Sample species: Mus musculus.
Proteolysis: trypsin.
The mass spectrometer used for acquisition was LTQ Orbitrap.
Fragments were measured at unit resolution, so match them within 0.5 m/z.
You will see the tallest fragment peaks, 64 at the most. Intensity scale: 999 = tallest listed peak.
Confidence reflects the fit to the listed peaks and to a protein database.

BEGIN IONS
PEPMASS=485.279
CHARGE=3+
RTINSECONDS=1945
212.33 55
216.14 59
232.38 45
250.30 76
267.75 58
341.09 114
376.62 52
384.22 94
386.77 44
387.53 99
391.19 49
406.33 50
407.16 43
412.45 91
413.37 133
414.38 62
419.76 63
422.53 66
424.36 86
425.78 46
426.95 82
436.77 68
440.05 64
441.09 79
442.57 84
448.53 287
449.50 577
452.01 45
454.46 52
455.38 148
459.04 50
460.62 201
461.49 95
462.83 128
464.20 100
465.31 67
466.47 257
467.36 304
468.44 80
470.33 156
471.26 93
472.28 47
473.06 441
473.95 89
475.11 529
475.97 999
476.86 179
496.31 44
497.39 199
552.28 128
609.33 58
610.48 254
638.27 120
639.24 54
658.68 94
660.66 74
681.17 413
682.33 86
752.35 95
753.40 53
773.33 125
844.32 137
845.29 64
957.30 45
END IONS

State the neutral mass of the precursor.
The calculation (m/z − 1.00728) × 3 returns 1452.815 Da.

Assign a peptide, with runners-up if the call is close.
{"HGQTQEYLLK[Label:13C(6)]PK[Label:13C(6)]": "99%"}

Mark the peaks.
b6	681.17
y5	610.48
y4	497.39
b8-H2O 2+	470.33
b7	844.32
b5	552.28
b6 2+	341.09
y6 2+	387.53
y3	384.22
b6 M+1	682.33
y2	250.30
b7 M+1	845.29
b8	957.30
y7 2+	452.01